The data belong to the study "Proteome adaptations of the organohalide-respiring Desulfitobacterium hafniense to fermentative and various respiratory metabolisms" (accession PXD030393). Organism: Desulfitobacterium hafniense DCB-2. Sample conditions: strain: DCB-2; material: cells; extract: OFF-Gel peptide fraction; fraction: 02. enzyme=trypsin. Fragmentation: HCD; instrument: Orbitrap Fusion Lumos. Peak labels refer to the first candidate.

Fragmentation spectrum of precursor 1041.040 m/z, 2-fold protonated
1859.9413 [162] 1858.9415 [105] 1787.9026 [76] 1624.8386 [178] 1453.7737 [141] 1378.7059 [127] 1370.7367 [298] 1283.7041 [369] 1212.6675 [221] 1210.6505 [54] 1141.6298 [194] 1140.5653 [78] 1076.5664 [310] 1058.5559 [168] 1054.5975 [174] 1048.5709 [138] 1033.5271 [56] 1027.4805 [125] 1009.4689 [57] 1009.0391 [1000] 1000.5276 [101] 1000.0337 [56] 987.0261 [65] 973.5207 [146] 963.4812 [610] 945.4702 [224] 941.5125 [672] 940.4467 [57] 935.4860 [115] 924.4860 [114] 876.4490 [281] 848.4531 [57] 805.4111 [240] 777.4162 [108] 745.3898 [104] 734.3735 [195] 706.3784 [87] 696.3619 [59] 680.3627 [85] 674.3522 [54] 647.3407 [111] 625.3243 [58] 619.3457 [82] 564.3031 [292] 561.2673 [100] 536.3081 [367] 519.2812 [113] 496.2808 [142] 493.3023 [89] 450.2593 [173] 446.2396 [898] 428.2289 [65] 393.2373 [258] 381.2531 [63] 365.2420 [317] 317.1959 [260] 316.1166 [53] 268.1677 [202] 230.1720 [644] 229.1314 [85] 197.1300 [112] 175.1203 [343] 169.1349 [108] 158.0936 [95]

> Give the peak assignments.
175.1203 y1 +R, 317.1959 y3 +AA, 446.2396 y4 +E, 561.2673 y5 +D, 674.3522 y6 +L, 745.3898 y7 +A, 941.5125 y9 +PV, 1054.5975 y10 +I, 1141.6298 y11 +S, 1212.6675 y12 +A, 1283.7041 y13 +A, 1370.7367 y14 +S, 393.2373 b1 +[TMT6plex]-Y, 450.2593 b2 +G, 564.3031 b3 +N, 940.4467 b7, 1027.4805 b8 +S, 1140.5653 b9 +I, 158.0936 y1-NH3, 229.1314 y2-NH3, 428.2289 y4-H2O, 924.4860 y9-NH3, 1453.7737 y15-CH4SO, 1624.8386 y17-CH4SO, 647.3407 b4-CH4SO, 734.3735 b5-CH4SO, 805.4111 b6-CH4SO, 876.4490 b7-CH4SO, 963.4812 b8-CH4SO, 1009.4689 b8-H2O, 1076.5664 b9-CH4SO, 365.2420 a1, 536.3081 a3, 1009.0391 parent-CH4SO++, 169.1349 internal-PV-CO, 197.1300 internal-PV, 268.1677 internal-PVA, 316.1166 internal-DEA, 381.2531 internal-IPVA, 496.2808 internal-PVALD, 625.3243 internal-PVALDE, 230.1720 whole tag

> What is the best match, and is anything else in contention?
[TMT6plex]-YGNM[Oxidation]SAASIPVALDEAAR
P(correct): 0.99

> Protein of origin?
Beta-ketoacyl-[acyl-carrier-protein] synthase III (fabH, B8FRS6), residues 281 to 298.

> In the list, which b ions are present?
b1, b2, b3, b7, b8 and b9.